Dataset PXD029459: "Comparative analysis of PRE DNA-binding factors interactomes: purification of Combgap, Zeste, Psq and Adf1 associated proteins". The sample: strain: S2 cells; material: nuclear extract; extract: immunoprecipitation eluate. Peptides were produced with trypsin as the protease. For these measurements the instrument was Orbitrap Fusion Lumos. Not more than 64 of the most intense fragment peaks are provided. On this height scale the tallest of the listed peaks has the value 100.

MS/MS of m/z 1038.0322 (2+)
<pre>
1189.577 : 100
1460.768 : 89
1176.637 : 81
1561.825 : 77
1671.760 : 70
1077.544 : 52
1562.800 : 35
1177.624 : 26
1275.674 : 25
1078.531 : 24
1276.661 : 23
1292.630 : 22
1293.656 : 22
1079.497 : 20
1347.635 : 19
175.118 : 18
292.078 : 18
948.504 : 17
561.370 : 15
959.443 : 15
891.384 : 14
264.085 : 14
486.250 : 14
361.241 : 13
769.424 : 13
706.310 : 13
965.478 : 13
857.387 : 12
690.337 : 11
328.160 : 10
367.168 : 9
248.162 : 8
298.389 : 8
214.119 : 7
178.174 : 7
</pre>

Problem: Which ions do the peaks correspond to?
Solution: 248.16 (y2 +TK), 361.24 (y3 +L), 561.37 (y5 +TV), 948.50 (y8 +NC(cam)L), 1077.54 (y9 +E), 1176.64 (y10 +V), 1275.67 (y11 +V), 1460.77 (y13 +GQ), 1561.83 (y14 +T), 214.12 (b2 +VN), 328.16 (b3 +N)

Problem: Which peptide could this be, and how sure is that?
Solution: VNNWTGQVVENC(cam)LTVLTK
Match confidence: confident, 99%

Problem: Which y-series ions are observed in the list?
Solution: y2, y3, y5, y8, y9, y10, y11, y13 and y14.